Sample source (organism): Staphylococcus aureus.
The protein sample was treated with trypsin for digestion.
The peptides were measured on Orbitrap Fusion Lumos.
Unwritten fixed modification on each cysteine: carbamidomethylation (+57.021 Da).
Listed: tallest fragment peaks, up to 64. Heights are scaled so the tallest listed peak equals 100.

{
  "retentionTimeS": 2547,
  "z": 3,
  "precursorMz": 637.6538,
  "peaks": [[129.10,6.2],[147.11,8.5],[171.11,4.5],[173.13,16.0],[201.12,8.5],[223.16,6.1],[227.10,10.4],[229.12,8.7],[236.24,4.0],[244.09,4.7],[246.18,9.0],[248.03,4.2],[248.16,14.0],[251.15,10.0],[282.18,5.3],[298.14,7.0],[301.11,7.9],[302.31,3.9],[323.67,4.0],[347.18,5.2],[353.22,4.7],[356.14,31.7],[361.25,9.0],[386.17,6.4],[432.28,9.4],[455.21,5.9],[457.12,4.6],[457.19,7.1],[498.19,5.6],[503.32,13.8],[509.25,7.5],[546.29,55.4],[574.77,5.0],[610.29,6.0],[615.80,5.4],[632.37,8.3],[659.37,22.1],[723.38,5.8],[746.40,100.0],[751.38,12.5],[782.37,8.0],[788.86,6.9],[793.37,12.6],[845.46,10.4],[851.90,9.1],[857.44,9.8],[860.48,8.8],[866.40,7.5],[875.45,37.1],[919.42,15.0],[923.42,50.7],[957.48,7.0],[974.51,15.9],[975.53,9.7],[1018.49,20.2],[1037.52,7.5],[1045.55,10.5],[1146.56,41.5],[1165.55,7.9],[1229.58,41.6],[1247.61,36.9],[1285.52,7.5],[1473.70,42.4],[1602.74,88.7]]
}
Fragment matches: 147.11 is y1 +K | 248.16 is y2 +T | 361.25 is y3 +I | 432.28 is y4 +A | 503.32 is y5 +A | 632.37 is y6 +E | 746.40 is y7 +N | 875.45 is y8 +E | 1045.55 is y10 +GL | 251.15 is b2 +HI | 509.25 is b5 +NSG | 751.38 is b7 +EL | 866.40 is b8 +D | 923.42 is b9 +G | 1165.55 is b11 +LE | 129.10 is y1-H2O | 857.44 is y8-H2O | 347.18 is b3-H2O | 1018.49 is b10-H2O | 574.77 is b11-NH3^2 | 223.16 is a2 | 723.38 is a7 | 386.17 is int(NEAA)
Leading candidate: HINSGELDGLENEAAITK, probability 99%
Chemical formula: C80H131N23O31
Calculated mass: 1909.9381 Da
Precursor error: +0.8 ppm
Backbone bonds with an ion: 13 of 17
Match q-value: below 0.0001
Protein match: Leucine--tRNA ligase (leuS, P67512)
Protein positions: 376-393
Organism: Staphylococcus aureus
Precursor neutral mass: 1909.940 Da
Order not fixed by the main ion series: H1-I2, N3-G5, E6-L7